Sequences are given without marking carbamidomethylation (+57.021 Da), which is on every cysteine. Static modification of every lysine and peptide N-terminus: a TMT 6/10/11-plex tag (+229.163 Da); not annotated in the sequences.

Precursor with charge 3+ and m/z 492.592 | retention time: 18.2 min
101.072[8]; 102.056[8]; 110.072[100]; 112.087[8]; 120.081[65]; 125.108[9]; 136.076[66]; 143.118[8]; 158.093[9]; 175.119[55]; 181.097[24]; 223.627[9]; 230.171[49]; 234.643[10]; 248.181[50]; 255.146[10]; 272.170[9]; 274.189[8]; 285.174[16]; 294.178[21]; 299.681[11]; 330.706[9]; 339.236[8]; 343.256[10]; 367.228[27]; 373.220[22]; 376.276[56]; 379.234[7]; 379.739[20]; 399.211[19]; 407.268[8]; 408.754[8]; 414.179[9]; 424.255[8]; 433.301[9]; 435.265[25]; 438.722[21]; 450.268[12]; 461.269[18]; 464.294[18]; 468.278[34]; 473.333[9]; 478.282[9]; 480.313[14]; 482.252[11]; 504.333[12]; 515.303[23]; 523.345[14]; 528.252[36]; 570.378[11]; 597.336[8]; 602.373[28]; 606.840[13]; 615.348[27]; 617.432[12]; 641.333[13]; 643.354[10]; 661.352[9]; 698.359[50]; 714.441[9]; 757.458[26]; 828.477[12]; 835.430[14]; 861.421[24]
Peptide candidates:
1. HTFYGIESHR 99%
Formula: C64[13C]4H99N18[15N]O18; Explained intensity: 49%; Bonds covered: 8 of 9; Source protein: tRNA 4-demethylwyosine synthase (AdoMet-dependent) (Tyw1, A0ABZ3NNP0); Protein positions: 497-506; Species: Rattus norvegicus; Observed mass: 1474.754 Da; Order not shown by the fragments: S8-H9
Annotated peaks:
imm E	102.06
imm H	110.07
imm R-NH3	112.09
imm F	120.08
imm Y	136.08
y1-NH3	158.09
y1	175.12
intact tag	230.17
b2²⁺	234.64
a1	339.24
b1	367.23
y3	399.21
b2-H2O	450.27
b2	468.28
y4	528.25
b3-H2O	597.34
b3	615.35
y5	641.33
y6	698.36
b5	835.43
y7	861.42

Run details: organism=Rattus norvegicus. The sample: material: adenohypophysis; multiplexed conditions: negative control and GnRH (gonadorelin) treated. The peptides result from digestion with trypsin. Fragmentation was carried out by HCD, with Q Exactive HF as the instrument.